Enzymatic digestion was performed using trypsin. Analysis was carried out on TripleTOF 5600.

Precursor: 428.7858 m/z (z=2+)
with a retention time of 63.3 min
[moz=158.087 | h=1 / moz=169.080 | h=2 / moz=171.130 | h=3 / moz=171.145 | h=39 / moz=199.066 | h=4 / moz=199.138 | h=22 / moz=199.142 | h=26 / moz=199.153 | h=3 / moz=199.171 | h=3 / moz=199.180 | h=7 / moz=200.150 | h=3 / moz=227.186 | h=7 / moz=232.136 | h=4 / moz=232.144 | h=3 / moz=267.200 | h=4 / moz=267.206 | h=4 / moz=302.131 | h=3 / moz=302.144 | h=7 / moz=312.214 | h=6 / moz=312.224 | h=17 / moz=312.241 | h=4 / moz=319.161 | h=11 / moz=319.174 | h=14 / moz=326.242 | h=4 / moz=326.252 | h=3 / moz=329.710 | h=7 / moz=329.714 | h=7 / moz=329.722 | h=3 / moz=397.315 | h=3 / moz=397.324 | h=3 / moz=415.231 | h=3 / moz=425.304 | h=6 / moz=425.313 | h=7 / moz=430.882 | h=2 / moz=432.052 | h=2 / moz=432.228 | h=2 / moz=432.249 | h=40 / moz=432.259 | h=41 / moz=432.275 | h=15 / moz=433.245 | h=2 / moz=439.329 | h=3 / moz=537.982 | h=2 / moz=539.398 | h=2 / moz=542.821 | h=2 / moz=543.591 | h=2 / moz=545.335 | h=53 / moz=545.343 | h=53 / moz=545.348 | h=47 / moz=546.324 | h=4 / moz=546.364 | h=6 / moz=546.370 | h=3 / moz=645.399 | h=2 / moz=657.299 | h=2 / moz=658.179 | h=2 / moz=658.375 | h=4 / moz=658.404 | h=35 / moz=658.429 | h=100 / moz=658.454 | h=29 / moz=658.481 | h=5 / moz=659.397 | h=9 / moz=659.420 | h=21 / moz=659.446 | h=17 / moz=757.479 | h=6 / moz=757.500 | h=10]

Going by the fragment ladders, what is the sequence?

At charge 2+, a precursor m/z of 428.7858 gives a neutral mass of 855.557 Da.

y ladder as read from the C-terminus, with water plus a proton (19.018) as the base:
y2 232.144: +213.126 = a gap that could be G + R, or N + V
y3 319.174: +87.030 = S
y4 432.259: +113.085 = L/I
y5 545.343: +113.084 = L/I
y6 658.429: +113.086 = L/I
y7 757.500: +99.071 = V
End of the y ladder to MH+: 99.06 = V

b ions in order from the N-terminus, measured from a proton (1.007):
b2 199.142: +198.135 = a mass that would fit V + V
b3 312.224: +113.082 = L/I
b4 425.313: +113.089 = L/I

These steps get as far as VVLLLS[213.126], leaving the gaps open. Read L as L or I.

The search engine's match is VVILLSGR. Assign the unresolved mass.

The gap of 213.126 is GR, calculated 213.123.
Calculated mass 855.554 Da; observed 855.557 Da.

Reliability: 0.99
Annotation: 199.14 (b2) | 232.14 (y2) | 302.14 (y3-NH3) | 312.22 (b3) | 319.17 (y3) | 329.71 (y6++) | 415.23 (y4-NH3) | 425.31 (b4) | 432.26 (y4) | 439.33 (VILL internal) | 545.34 (y5) | 658.43 (y6) | 757.50 (y7)